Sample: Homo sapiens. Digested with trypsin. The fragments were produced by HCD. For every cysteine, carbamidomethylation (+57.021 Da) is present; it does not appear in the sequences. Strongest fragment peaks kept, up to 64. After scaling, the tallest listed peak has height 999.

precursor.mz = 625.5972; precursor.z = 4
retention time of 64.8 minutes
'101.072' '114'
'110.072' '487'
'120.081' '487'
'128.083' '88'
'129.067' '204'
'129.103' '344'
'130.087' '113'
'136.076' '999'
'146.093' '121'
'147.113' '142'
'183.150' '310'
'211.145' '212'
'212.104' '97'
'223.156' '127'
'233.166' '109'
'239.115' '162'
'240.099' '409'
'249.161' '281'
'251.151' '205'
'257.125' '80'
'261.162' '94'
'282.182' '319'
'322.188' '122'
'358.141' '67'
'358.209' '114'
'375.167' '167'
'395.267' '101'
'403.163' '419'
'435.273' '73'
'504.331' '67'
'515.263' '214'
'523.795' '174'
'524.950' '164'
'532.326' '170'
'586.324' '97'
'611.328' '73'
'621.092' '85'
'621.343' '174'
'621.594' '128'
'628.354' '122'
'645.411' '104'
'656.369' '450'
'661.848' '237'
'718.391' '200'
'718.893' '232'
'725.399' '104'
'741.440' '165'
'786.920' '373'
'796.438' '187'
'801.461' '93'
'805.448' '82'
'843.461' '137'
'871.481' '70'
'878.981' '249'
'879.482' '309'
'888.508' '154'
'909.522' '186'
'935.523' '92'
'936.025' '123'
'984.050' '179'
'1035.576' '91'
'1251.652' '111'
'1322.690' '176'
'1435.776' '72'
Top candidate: QQYLPLALHLASEFFLRNPNK (0.99)
Error: +6.5 ppm
Intensity explained: 90%
Bond coverage: 15 of 20
Protein: Sister chromatid cohesion protein PDS5 homolog A (PDS5A, Q29RF7)
Position in protein: 64-84
Order not fixed by the main ion series: Y3-L4, S12-E13, R17-N18, P19-N20
Peaks accounted for:
immonium Y	136.08
immonium H	110.07
immonium F	120.08
y(17)^3	656.37
b(3)-NH3	403.16
b(2)-NH3	240.10
y(13)^2	786.92
y(1)-H2O	129.10
PLA internal	282.18
LP-CO internal	183.15
y(15)^2 iso1	879.48
y(15)^2	878.98
y(11)^2	661.85
y(12)^2 iso1	718.89
b(4)-H2O	515.26
LP internal	211.15
LH internal	251.15
y(12)^2	718.39
b(7)-H2O	796.44
b(8)-H2O	909.52
y(17)^2	984.05
y(11)	1322.69
b(9)-H2O^2	523.80
parent-NH3^4	621.34
PLALH internal	532.33
y(6)	741.44
y(13)^3	524.95
b(2)-H2O	239.12
y(7)	888.51
y(1)	147.11
y(14)^2	843.46
parent-NH3^4 iso1	621.59
LH-CO internal	223.16
y(16)^2 iso1	936.03
y(5)	628.35
ALH internal	322.19
y(3)	358.21
a(1)	101.07
y(1)-NH3	130.09
y(10)	1251.65
FL-CO internal	233.17
PLALHL internal	645.41
b(6)-H2O	725.40
LPLA internal	395.27
NP internal	212.10
y(15)^3	586.32
FL internal	261.16
y(16)^2	935.52
y(8)	1035.58
parent-H2O^4	621.09
b(2)	257.13
y(5)-NH3	611.33
LALH internal	435.27
y(12)	1435.78
y(7)-NH3	871.48